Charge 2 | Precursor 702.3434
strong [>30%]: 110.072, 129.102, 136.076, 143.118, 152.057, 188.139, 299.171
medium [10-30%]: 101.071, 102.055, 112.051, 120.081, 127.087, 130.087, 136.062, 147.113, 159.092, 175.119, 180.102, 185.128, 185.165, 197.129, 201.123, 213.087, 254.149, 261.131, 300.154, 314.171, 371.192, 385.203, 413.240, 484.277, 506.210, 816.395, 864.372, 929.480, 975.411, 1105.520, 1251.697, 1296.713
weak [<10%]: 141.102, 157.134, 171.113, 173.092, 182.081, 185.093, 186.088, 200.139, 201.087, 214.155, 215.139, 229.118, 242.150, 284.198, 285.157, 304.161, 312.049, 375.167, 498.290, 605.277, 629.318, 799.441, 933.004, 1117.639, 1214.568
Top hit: [Carbamidomethyl]-LQIQC[Carbamidomethyl]VVEDDK (0.90)
Mods: carbamidomethylation on the N-terminus and carbamidomethylation on C5
Calculated monoisotopic mass: 1402.6762 Da
Mass error: -2.8 ppm
Order taken from the database: I3-Q4, C5-V6, E8-D10
Fragment ions: 101.071 Imm-Q | 102.055 Imm-E | 129.102 y1-H2O | 130.087 y1-NH3 | 143.118 a1 | 147.113 y1 | 171.113 b1 | 299.171 b2 | 506.210 y4 | 605.277 y5 | 864.372 y7 | 975.411 y8-NH3 | 1105.520 y9

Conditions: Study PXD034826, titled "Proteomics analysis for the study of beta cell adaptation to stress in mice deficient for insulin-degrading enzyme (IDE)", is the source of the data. Material from Mus musculus was analysed. Recorded for this sample: strain: NOD; material: pancreatic islets. The proteins underwent trypsin digestion. MS/MS acquired on timsTOF. Fragment peaks have been charge-reduced to 1+ wherever their charge could be determined.